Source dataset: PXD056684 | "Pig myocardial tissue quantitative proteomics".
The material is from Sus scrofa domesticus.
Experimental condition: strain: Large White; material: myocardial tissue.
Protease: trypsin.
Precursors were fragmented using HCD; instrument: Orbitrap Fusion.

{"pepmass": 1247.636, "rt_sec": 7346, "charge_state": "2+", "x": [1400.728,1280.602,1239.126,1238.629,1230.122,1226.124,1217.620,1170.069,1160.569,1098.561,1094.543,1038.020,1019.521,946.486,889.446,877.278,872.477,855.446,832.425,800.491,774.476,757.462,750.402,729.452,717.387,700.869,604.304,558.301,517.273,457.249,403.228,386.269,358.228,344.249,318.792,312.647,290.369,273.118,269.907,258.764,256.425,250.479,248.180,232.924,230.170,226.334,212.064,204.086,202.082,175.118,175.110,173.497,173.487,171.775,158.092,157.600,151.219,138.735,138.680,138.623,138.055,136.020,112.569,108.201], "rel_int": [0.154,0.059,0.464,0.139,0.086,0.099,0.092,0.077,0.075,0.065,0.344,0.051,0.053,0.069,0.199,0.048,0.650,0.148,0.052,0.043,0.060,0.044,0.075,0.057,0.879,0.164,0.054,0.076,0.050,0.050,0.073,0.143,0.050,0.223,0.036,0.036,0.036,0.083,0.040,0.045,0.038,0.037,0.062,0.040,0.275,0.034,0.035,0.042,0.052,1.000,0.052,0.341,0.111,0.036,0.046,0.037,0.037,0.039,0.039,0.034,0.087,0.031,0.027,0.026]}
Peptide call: [TMT6plex]-RGTGGVDTAAVADVYDISNIDR, 99%
Formula: C102[13C]4H173N30[15N]O38
Theoretical neutral mass: 2493.2662 Da
Intensity explained: 66%
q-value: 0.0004
Residues the ladder does not order: G2-D7, T8-V11, A12-D13, Y15-D16, I20-D21
Peaks accounted for: {"y1": 175.118, "y3": 403.228, "y4": 517.273, "y5": 604.304, "y6": 717.387, "y9": 1094.543, "y11": 1280.602, "b1": 386.269, "b7": 872.477, "b13": 1400.728, "b13^2+": 700.869, "b14^2+": 750.402, "b16^2+": 889.446, "y1-17": 158.092, "y2-17": 273.118, "b7-17": 855.446, "b10-17": 1098.561, "b19-17^2+": 1038.020, "precursor-18^2+": 1238.629, "precursor-17^2+": 1239.126, "internal SN": 202.082, "whole tag": 230.170}